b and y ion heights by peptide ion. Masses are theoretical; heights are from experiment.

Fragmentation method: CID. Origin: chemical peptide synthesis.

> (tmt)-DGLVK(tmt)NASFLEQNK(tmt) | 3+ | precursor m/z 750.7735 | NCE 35
345.1971[22] b1+
376.2757[20] y1+
402.2186[8] b2+
486.3181[15] b5++
490.3187[34] y2+
515.3027[12] b3+
543.3396[38] b6++
578.8582[32] b7++
614.3711[20] b4+
618.3773[49] y3+
622.3741[77] b8++
695.9084[95] b9++
752.4504[8] b10++
816.9717[100] b11++
818.9748[31] y10++
860.5039[40] y5+
868.5090[12] y11++
881.0010[45] b12++
925.0510[6] y12++
938.0225[18] b13++
953.5618[88] y13++
971.6290[5] b5+
1007.5723[18] y6+
1085.6719[2] b6+
1094.6044[20] y7+
1156.7090[3] b7+
1165.6415[8] y8+
1243.7411[3] b8+
1279.6843[8] y9+
1390.8094[3] b9+
1503.8936[3] b10+
1632.9362[3] b11+

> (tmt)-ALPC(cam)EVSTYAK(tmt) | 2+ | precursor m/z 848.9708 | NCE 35
301.2073[28] b1+
376.2757[9] y1+
414.2914[45] b2+
447.3128[11] y2+
610.3762[10] y3+
642.3288[4] y9++
671.3748[3] b4+
698.8708[6] y10++
711.4238[8] y4+
798.4559[23] y5+
800.4174[15] b5+
897.5243[13] y6+
899.4858[11] b6+
986.5178[4] b7+
1026.5669[4] y7+
1087.5656[3] b8+
1186.5975[4] y8+
1250.6288[5] b9+
1283.6503[100] y9+
1321.6660[9] b10+
1396.7344[13] y10+

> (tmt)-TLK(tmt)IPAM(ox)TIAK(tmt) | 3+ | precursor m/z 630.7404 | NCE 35
331.2179[6] b1+
376.2757[17] y1+
401.2836[59] b3++
444.3019[44] b2+
447.3128[50] y2+
457.8256[100] b4++
488.7886[5] y7++
506.3520[7] b5++
541.8705[56] b6++
545.3306[2] y8++
560.3969[27] y3+
615.3882[14] b7++
661.4446[24] y4+
665.9120[21] b8++
722.4541[23] b9++
723.9595[8] y9++
757.9727[9] b10++
780.5016[14] y10++
801.5599[8] b3+
808.4800[6] y5+
879.5171[3] y6+
914.6439[26] b4+
976.5699[26] y7+
1082.7338[2] b6+
1089.6539[2] y8+

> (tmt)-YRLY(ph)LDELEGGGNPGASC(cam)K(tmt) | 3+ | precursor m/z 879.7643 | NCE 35
331.7130[1] b3++
376.2757[17] y1+
393.2336[1] b1+
424.7285[26] y6++
453.2278[2] b4++
481.7500[2] y7++
510.2607[2] y8++
536.3064[11] y2+
538.7714[2] y9++
549.3347[3] b2+
567.2822[30] y10++
623.3384[23] y3+
631.8046[18] y11++
662.4187[3] b3+
688.3467[17] y12++
694.3755[12] y4+
751.3970[13] y5+
752.8680[47] y13++
781.3787[15] b10++
810.3802[18] y14++
838.4001[21] b12++
848.4498[100] y6+
895.4216[85] b13++
905.4484[4] b4+
943.9480[4] b14++
962.4927[5] y7+
972.4587[15] b15++
988.4371[1] y16++
1007.9773[11] b16++
1018.5324[3] b5+
1019.5142[6] y8+
1044.9791[5] y17++
1051.4933[3] b17++
1076.5356[5] y9+
1123.0297[4] y18++
1131.5087[4] b18++
1133.5593[18] y10+
1262.6019[8] y11+
1375.6860[6] y12+
1504.7286[9] y13+
1561.7501[1] b10+
1675.7930[1] b12+
1789.8359[6] b13+

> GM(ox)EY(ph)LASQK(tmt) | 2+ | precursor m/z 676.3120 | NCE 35
205.0641[1] b2+
334.1067[4] b3+
376.2757[72] y1+
504.3343[40] y2+
574.2835[22] y7++
577.1364[29] b4+
591.3663[100] y3+
647.8012[12] y8++
662.4034[63] y4+
690.2205[18] b5+
761.2576[50] b6+
775.4875[43] y5+
848.2896[18] b7+
976.3482[31] b8+
1018.5172[12] y6+
1147.5598[5] y7+

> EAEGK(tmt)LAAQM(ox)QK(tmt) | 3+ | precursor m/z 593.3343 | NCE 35
201.0870[5] b2+
252.6708[6] y2++
326.1885[32] y3++
330.1296[6] b3+
372.7081[11] b5++
376.2757[81] y1+
387.1510[10] b4+
390.2178[41] y4++
425.7363[52] y5++
429.2502[21] b6++
461.2549[24] y6++
464.7687[43] b7++
500.2873[35] b8++
504.3343[100] y2+
517.7969[24] y7++
564.3165[44] b9++
637.8342[40] b10++
651.3697[68] y3+
696.4259[5] y8++
701.8635[33] b11++
724.9366[17] y9++
744.4089[10] b5+
779.4283[56] y4+
789.4579[13] y10++
824.9764[2] y11++
850.4654[63] y5+
857.4930[10] b6+
921.5025[14] y6+
928.5301[21] b7+
999.5672[11] b8+
1034.5865[2] y7+
1127.6259[3] b9+

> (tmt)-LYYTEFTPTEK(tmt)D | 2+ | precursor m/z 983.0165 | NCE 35
343.2543[18] b1+
491.3027[18] y2+
506.3176[34] b2+
620.3453[7] y3+
669.3809[29] b3+
721.3929[7] y4+
730.3613[10] y10++
770.4286[23] b4+
811.8930[1] y11++
818.4457[100] y5+
899.4712[56] b5+
916.4977[69] b11++
919.4934[46] y6+
1046.5397[46] b6+
1066.5618[40] y7+
1147.5873[57] b7+
1195.6044[21] y8+
1244.6400[1] b8+
1296.6521[37] y9+
1345.6877[4] b9+
1459.7155[27] y10+
1474.7303[12] b10+
1622.7787[25] y11+

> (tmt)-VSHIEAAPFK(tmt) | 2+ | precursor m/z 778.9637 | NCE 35
329.2386[13] b1+
376.2757[19] y1+
398.2318[3] b5++
416.2707[12] b2+
523.3442[6] y2+
553.3296[33] b3+
571.3320[1] y8++
614.8480[3] y9++
620.3969[100] y3+
666.4136[30] b4+
691.4340[36] y4+
762.4711[29] y5+
795.4562[30] b5+
866.4933[35] b6+
891.5137[42] y6+
937.5305[57] b7+
1004.5978[24] y7+
1141.6567[13] y8+
1181.6516[5] b9+
1228.6887[20] y9+

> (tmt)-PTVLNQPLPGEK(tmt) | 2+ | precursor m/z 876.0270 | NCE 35
376.2757[16] y1+
428.2707[10] b2+
499.2976[8] y7++
505.3183[3] y2+
527.3391[19] b3+
562.3398[2] y3+
612.8611[2] y9++
640.4232[20] b4+
659.3926[100] y4+
754.4661[25] b5+
772.4766[9] y5+
869.5294[12] y6+
882.5247[19] b6+
979.5774[10] b7+
997.5880[3] y7+
1092.6615[33] b8+
1111.6309[16] y8+
1224.7150[17] y9+
1246.7357[1] b10+
1323.7833[4] y10+
1375.7783[7] b11+
1424.8311[1] y11+

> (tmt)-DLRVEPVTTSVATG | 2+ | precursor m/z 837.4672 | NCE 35
345.1971[14] b1+
519.8109[5] b7++
570.3347[5] b8++
614.3823[3] b3+
620.8586[13] b9++
664.3746[64] b10++
713.4507[49] b4+
735.3883[4] y8+
749.4274[100] b12++
799.9512[58] b13++
842.4933[14] b5+
1038.6145[9] b7+
1139.6622[4] b8+
1240.7098[4] b9+
1327.7419[5] b10+
1329.7373[16] y13+
1426.8103[6] b11+
1497.8474[3] b12+

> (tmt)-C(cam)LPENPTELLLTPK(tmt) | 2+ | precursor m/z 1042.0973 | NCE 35
376.2757[18] y1+
390.2009[26] b1+
473.3285[100] y2+
503.2849[39] b2+
521.8391[2] y7++
574.3762[30] y3+
600.3377[1] b3+
687.4603[18] y4+
729.3802[23] b4+
800.5443[16] y5+
843.4232[59] b5+
847.5005[3] y13++
913.6284[15] y6+
940.4760[3] b6+
1143.7186[3] y8+
1170.5663[25] b8+
1240.7714[30] y9+
1283.6503[28] b9+
1354.8143[10] y10+
1396.7344[36] b10+
1483.8569[2] y11+
1509.8185[39] b11+
1580.9097[34] y12+
1610.8661[33] b12+
1693.9938[4] y13+